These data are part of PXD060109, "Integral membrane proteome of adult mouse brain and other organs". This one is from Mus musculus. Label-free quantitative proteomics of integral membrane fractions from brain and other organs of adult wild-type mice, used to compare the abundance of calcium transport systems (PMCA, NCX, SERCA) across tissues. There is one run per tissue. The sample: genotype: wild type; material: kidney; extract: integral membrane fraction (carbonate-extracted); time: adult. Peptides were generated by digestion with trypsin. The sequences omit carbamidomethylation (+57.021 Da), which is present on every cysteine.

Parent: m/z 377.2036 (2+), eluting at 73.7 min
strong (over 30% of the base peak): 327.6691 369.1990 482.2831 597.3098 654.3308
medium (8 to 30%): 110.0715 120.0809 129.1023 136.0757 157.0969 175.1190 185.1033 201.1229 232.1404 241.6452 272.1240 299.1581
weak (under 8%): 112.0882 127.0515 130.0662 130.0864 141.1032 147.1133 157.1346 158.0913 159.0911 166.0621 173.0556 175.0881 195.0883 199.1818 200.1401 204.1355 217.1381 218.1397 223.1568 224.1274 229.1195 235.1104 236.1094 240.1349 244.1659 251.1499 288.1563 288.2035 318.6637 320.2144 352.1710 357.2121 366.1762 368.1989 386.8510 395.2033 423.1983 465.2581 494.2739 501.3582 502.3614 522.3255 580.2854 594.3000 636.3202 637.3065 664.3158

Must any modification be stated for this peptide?
No, none to report.

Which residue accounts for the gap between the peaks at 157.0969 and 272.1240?
The match is aspartate (D): gap 115.0271, residue mass 115.0269.

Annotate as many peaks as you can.
175.1190 y(1) +R; 232.1404 y(2) +G; 369.1990 y(3) +H; 482.2831 y(4) +L; 241.6452 y(4)^2+; 597.3098 y(5) +D; 299.1581 y(5)^2+; 654.3308 y(6) +G; 327.6691 y(6)^2+; 157.0969 b(2) +VG; 272.1240 b(3) +D; 158.0913 y(1)-17; 352.1710 y(3)-17; 465.2581 y(4)-17; 580.2854 y(5)-17; 636.3202 y(6)-18; 637.3065 y(6)-17; 318.6637 y(6)-18^2+; 129.1023 a(2); 368.1989 prec-18^2+; 173.0556 internal GD; 195.0883 internal HG; 201.1229 internal DL-28; 223.1568 internal LH-28; 229.1195 internal DL; 251.1499 internal LH; 366.1762 internal DLH; 423.1983 internal GDLH; 110.0715 imm. H; 112.0882 imm. R-17

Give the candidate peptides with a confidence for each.
VGDLHGR [99%]

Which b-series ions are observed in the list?
b2 and b3.

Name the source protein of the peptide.
Low-density lipoprotein receptor-related protein 2 (Lrp2, A2ARV4), residues 405 to 411.

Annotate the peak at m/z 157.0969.
Ion: b(2). m/z: 157.0969. Corresponds to the first 2 residues (VG), charge 1+.